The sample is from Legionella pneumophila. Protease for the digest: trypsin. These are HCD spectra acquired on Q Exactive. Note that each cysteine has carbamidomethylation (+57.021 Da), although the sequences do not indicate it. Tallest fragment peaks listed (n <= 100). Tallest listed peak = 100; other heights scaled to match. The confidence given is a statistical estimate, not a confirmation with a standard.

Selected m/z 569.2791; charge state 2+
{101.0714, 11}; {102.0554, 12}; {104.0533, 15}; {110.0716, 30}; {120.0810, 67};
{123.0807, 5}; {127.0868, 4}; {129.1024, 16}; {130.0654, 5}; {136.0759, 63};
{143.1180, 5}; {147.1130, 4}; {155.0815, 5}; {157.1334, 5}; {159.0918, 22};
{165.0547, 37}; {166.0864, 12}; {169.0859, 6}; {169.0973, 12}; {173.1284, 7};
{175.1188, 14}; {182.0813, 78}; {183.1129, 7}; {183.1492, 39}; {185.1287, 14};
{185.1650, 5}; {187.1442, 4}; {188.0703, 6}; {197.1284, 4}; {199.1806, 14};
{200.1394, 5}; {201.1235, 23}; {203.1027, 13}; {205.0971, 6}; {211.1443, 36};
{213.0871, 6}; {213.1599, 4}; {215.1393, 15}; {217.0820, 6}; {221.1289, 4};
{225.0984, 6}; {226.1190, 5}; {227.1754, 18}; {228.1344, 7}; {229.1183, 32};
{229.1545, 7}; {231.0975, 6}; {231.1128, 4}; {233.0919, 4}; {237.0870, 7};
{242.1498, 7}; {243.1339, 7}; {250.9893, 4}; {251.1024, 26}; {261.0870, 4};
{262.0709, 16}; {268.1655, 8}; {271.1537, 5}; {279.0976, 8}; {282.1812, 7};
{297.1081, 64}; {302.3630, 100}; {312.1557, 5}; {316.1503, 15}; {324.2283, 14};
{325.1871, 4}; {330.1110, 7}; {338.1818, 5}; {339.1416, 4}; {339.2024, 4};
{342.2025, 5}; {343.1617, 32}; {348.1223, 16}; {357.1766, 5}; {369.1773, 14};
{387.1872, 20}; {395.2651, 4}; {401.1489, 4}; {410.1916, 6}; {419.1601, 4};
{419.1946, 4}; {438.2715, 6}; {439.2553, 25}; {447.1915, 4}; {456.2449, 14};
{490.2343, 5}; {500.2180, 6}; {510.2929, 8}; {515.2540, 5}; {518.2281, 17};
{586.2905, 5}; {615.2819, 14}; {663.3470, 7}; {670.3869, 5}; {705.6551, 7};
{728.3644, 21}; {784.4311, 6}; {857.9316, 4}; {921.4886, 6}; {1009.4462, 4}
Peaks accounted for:
182.08 → y_1
297.11 → y_2
410.19 → y_3
348.12 → b_3
447.19 → b_4
518.23 → b_5
615.28 → b_6
728.36 → b_7
279.10 → y_2-H2O
330.11 → b_3-H2O
500.22 → b_5-H2O
419.19 → a_4
490.23 → a_5
268.17 → internal VAP
282.18 → internal API
316.15 → internal SEV
324.23 → internal PII
342.20 → internal IID
387.19 → internal SEVA
395.27 → internal APII
439.26 → internal PIID
102.06 → E immonium
104.05 → M immonium
136.08 → Y immonium
Best hit: MSEVAPIIDY - firm
Mods: none | Calculated monoisotopic mass: 1136.5424 Da | Share of listed intensity explained: 33% | Measured neutral mass: 1136.544 Da | Order taken from the database: M1-E3